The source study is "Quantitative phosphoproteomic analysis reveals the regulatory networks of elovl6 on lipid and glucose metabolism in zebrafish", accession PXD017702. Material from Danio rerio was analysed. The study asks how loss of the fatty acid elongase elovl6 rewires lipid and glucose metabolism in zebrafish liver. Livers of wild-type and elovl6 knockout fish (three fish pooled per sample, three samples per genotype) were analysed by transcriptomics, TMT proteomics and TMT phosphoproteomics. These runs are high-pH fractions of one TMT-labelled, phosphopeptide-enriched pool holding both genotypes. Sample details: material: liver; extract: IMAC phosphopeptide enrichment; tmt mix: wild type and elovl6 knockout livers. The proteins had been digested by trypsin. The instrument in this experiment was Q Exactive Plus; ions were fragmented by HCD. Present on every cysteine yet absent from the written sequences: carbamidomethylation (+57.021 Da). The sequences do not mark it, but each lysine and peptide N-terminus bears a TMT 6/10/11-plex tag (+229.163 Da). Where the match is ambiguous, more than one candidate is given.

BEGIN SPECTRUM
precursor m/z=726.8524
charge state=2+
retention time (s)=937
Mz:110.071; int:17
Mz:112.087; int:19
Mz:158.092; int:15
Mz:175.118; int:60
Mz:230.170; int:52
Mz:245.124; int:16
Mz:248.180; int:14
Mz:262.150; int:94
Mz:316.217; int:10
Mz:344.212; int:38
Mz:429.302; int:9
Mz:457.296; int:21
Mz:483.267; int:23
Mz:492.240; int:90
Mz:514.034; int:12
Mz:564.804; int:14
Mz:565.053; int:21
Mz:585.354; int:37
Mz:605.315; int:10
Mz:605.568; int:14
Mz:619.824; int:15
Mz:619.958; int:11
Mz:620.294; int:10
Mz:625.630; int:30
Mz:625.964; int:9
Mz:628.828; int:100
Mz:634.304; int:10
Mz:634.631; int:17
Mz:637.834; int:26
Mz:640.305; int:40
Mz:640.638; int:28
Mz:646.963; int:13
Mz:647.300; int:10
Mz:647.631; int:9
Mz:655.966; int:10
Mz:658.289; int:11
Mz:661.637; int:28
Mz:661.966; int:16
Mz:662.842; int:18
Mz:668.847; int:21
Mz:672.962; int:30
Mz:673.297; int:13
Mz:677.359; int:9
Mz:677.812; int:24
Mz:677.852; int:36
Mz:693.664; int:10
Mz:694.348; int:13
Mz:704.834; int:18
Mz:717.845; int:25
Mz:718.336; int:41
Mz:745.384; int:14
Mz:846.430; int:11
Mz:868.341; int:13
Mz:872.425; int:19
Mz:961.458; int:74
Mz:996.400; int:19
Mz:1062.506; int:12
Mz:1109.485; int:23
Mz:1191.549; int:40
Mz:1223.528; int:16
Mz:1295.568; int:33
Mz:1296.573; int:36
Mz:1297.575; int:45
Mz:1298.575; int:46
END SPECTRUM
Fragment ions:
ion	m/z
y1+	175.118
y2+	262.150
y4+	492.240
y7+	868.341
y8+	996.400
y9+	1109.485
b1+	344.212
b2+	457.296
b3+	585.354
b4+	745.384
b5+	846.430
b6+	961.458
b7+	1062.506
b8+	1191.549
y1-NH3+	158.092
y2-NH3+	245.124
a1+	316.217
a2+	429.302
precursor-H2O++	717.845
precursor-NH3++	718.336
Imm-R-NH3	112.087
tag ion	230.170
Leading candidate: NLQCTDTESR
Confidence: secure
Precursor mass error: +1.7 ppm
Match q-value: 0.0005
From protein: Low-density lipoprotein receptor-related protein 1 isoform X1 (lrp1ab, A0A8M9PTJ2)
Protein's organism: Danio rerio
Precursor neutral mass: 1451.690 Da
Order not shown by the fragments: none